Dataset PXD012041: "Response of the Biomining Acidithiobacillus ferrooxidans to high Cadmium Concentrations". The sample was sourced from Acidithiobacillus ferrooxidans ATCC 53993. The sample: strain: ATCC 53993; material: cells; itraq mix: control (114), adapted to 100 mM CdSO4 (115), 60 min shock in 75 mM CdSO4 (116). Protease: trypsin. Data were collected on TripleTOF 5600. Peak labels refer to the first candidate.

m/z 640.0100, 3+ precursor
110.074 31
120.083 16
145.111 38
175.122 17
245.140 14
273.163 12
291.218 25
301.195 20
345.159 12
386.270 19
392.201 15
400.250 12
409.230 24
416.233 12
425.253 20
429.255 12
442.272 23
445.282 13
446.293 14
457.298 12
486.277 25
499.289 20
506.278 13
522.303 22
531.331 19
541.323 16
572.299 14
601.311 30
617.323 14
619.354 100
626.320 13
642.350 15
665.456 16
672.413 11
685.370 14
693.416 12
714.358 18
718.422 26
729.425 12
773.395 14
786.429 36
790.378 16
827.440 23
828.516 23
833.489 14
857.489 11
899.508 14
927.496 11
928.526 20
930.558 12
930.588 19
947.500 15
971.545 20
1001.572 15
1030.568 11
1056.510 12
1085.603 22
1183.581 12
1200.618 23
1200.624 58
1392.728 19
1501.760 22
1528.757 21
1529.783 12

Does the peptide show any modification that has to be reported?
Yes, report an iTRAQ 4-plex tag on the N-terminus and an iTRAQ 4-plex tag on K2.

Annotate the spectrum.
175.122	y1 +R
522.303	y4 +LFS
619.354	y5 +P
718.422	y6 +V
947.500	y8 +ND
971.545	b5
486.277	b5(2+)
1085.603	b6 +N
1200.618	b7 +D
392.201	y3-NH3
1183.581	b7-NH3
665.456	a3
714.358	internal K(itraq4)YYD
120.083	immonium F
145.111	cleaved tag

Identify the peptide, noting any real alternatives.
(itraq4)-LK(itraq4)YYDNDVPLFSR (confidence 0.99)

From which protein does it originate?
Ribonuclease E (rne, A0A2W1JZW1), residues 253 to 265; number of other genes with the same peptide: 1.

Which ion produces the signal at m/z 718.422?
Assignment for m/z 718.422: y6, i.e. the last 6 residues (VPLFSR), charge 1+.

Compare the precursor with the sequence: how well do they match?
A theoretical m/z of 640.0153 puts the error at -8.2 ppm.